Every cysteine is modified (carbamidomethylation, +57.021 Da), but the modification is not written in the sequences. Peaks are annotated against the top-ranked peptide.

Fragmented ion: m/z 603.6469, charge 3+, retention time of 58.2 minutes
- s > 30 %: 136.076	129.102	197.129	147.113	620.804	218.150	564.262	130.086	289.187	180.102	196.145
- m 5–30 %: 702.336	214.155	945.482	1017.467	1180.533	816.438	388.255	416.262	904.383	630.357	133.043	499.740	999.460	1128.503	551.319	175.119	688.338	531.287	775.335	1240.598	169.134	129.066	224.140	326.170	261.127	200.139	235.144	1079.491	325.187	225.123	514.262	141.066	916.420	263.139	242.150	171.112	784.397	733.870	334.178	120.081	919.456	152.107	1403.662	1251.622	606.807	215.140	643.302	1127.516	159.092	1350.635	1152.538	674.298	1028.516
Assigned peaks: {"y1": 147.113, "y2": 218.150, "y3": 289.187, "y4": 388.255, "y5": 551.319, "y12++": 733.870, "y13++": 784.397, "b2": 242.150, "y1-H2O": 129.102, "y1-NH3": 130.086, "y2-H2O": 200.139, "b2-H2O": 224.140, "b2-NH3": 225.123, "b3-H2O": 325.187, "b3-NH3": 326.170, "b8-NH3": 999.460, "b8-H2O++": 499.740, "b9-H2O": 1127.516, "b9-NH3": 1128.503, "b9-H2O++": 564.262, "b10-H2O": 1240.598, "b10-H2O++": 620.804, "b11-H2O": 1403.662, "b11-H2O++": 702.336, "a2": 214.155, "internal VA": 171.112, "internal LT-H2O": 197.129, "internal LT": 215.140, "internal YV-CO": 235.144, "internal YV": 263.139, "internal YVA": 334.178, "internal LRED": 514.262, "imm(C(cam))": 133.043, "imm(Y)": 136.076}
Proposed sequence: QLTCLREDELYVAAK (confidence 99%)
Elemental formula: C78H129N21O26S; Calculated mass: 1807.9138 Da; Precursor mass error: +2.8 ppm; Share of listed intensity explained: 67%; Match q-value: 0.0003; Species: Treponema denticola; Order taken from the database: Q1-L2, C4-L10

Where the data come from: Sample: Treponema denticola ATCC 35405. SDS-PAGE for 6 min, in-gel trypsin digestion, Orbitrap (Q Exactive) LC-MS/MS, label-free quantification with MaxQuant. For digestion, trypsin was used. Fragmentation was carried out by HCD, with Q Exactive as the instrument.